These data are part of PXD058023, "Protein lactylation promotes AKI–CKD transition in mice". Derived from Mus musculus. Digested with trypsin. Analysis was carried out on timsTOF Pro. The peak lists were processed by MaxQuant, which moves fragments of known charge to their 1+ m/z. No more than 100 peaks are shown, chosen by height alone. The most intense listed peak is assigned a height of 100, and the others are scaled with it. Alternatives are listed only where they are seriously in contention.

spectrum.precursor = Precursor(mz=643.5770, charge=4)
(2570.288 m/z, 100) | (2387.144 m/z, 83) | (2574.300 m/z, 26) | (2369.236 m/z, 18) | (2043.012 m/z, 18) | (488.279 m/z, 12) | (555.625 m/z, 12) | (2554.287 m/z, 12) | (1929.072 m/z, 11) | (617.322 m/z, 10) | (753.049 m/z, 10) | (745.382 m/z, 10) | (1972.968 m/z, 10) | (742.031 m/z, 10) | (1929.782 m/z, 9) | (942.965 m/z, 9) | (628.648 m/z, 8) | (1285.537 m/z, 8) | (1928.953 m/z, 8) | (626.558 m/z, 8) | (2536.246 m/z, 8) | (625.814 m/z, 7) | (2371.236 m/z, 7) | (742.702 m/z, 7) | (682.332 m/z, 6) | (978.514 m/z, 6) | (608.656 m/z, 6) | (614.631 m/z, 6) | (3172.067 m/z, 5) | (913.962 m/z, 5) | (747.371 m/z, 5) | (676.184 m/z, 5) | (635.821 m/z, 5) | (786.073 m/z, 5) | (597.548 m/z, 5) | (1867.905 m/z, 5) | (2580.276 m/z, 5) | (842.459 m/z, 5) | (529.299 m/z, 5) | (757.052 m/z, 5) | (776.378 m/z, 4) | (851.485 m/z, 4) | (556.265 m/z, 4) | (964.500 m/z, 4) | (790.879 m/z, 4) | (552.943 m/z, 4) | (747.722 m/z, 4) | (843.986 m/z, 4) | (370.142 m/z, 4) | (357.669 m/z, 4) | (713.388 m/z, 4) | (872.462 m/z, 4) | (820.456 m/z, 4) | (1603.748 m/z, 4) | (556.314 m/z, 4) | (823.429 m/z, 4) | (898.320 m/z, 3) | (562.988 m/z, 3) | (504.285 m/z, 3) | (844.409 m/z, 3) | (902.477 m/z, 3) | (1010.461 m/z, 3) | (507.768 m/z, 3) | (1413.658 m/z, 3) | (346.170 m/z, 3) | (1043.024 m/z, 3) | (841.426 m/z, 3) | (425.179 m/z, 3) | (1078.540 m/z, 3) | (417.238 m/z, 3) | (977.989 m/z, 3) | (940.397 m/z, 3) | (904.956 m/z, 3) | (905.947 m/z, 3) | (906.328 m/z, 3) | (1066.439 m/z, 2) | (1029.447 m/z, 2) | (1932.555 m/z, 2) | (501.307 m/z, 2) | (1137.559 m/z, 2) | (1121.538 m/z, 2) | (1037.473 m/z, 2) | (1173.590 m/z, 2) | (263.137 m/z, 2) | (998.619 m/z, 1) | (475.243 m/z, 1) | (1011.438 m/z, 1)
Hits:
* SNIK[+86.0368]AAWGKIGGHGAEYGAEALER [0.40]
Measured neutral mass: 2570.279 Da
Peak identities: [(417.24, "y3"), (488.28, "y4"), (529.30, "b4"), (617.32, "y5"), (628.65, "b18+++"), (745.38, "y7"), (753.05, "y21+++"), (823.43, "b16-H2O++"), (904.96, "b17-H2O++"), (913.96, "b17++"), (977.99, "b19++"), (1037.47, "y9"), (2043.01, "y20")]